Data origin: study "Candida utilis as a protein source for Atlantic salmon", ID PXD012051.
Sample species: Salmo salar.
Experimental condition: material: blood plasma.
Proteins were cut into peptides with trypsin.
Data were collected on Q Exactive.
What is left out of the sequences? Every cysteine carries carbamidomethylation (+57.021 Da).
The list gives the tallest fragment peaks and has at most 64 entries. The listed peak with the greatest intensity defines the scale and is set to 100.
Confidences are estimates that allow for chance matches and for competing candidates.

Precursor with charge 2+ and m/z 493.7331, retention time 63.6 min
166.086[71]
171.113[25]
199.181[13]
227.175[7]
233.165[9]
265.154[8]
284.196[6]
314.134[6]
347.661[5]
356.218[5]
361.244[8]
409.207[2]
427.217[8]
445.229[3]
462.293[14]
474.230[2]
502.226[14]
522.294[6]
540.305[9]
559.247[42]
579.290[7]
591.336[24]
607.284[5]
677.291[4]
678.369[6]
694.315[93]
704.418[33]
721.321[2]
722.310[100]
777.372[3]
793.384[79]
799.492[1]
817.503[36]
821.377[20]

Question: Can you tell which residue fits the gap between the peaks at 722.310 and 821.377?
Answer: Peak-to-peak difference 99.067; matches valine (V), residue mass 99.068.

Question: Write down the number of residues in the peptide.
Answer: Length: 8 residues.

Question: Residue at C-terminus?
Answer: Phenylalanine, written F.

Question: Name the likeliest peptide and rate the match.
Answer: DRTEGYVF
Est. probability: 0.95

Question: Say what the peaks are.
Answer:
166.086,y1
265.154,y2
427.217,y7-H2O++
474.230,a4
502.226,b4
559.247,b5
694.315,a6
722.310,b6
793.384,a7
821.377,b7